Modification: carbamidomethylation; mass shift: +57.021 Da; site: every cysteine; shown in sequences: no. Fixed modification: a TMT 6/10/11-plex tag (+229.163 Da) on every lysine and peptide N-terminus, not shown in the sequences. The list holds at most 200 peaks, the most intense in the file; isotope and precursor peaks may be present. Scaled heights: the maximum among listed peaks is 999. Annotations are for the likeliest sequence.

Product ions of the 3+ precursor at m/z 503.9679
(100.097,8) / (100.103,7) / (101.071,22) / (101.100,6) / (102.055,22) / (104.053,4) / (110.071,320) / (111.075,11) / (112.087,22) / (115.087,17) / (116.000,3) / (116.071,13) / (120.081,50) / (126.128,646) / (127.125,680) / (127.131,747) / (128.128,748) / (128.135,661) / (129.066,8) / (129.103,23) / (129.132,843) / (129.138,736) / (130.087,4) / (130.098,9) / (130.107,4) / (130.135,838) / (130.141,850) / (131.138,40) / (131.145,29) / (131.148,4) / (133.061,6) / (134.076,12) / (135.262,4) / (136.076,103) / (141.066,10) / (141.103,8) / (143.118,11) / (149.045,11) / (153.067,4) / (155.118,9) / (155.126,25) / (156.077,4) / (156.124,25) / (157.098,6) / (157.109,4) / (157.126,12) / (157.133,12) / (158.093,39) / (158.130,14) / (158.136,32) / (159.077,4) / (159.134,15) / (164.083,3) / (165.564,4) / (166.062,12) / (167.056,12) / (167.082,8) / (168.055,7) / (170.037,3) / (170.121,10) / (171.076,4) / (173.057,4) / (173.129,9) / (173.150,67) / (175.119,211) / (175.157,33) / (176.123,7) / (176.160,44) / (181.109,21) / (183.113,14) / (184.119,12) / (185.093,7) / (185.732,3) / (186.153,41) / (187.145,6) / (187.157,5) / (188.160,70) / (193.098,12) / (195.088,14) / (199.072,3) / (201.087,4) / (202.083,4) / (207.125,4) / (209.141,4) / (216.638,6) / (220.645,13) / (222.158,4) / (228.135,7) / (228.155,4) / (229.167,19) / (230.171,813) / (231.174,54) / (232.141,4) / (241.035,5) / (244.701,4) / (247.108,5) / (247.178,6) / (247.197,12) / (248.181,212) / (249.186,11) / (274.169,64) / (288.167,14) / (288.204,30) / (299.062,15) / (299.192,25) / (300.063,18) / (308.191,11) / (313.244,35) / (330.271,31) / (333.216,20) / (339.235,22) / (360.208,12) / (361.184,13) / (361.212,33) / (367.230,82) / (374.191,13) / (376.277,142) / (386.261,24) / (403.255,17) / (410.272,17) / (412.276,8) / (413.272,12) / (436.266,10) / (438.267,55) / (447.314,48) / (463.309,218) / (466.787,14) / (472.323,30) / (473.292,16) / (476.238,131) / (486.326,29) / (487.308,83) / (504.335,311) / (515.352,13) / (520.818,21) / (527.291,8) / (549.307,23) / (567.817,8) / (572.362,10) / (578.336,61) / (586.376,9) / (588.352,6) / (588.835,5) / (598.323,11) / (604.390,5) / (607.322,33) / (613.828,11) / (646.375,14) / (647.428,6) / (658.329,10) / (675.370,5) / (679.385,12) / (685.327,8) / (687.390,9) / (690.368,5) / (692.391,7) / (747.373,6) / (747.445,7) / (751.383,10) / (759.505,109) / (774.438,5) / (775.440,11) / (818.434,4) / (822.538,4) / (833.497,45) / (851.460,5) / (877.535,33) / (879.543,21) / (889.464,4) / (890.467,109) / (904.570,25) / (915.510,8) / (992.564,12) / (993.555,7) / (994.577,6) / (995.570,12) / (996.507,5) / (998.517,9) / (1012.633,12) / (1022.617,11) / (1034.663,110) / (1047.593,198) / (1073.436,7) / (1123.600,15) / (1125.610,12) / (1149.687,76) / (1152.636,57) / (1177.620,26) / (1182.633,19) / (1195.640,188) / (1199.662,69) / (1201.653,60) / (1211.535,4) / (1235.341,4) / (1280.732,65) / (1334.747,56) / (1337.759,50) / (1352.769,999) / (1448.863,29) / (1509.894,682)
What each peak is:
* 104.053 = imm(M)
* 126.128 = tag reporter
* 127.125 = tag reporter
* 127.131 = tag reporter
* 128.128 = tag reporter
* 128.135 = tag reporter
* 129.132 = tag reporter
* 129.138 = tag reporter
* 130.135 = tag reporter
* 130.141 = tag reporter
* 131.138 = tag reporter
* 131.145 = tag reporter
* 131.148 = tag reporter
* 230.171 = cleaved tag
* 231.174 = cleaved tag isotope
* 333.216 = a1+
* 361.212 = b1+
* 376.277 = y1+
* 463.309 = y2+
* 466.787 = b4++
* 476.238 = b2+
* 567.817 = b6++
* 578.336 = y3+
* 833.497 = b3+
* 1034.663 = y5+
* 1047.593 = b5+
* 1149.687 = y6+
* 1509.894 = prec+
Interpretation: MDKVDSK (0.99)
Modified residues: only the fixed ones
Chemical formula: C57[13C]12H119N12[15N]3O19S
Calculated monoisotopic mass: 1508.8841 Da
Error: -1.5 ppm
Cleavages seen: 6 of 6
Protein match: ATP-dependent RNA helicase DDX42 (DDX42, Q86XP3)
Organism: Homo sapiens
Precursor neutral mass: 1508.882 Da
Order not shown by the fragments: none

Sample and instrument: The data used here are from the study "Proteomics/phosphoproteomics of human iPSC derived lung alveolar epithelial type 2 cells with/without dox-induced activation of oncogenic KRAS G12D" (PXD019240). Source organism: Homo sapiens. Recorded for this sample: strain: iPSC line with NKX2-1 GFP and SFTPC tdTomato reporters; material: iPSC-derived alveolar epithelial type 2 cells; genotype: doxycycline-inducible KRAS G12D in AAVS1; extract: whole proteome; tmt mix: doxycycline vs vehicle. enzyme=trypsin. The data come from Q Exactive HF-X. Multiply charged fragments may be listed at their singly charged m/z, since the data were charge-deconvoluted.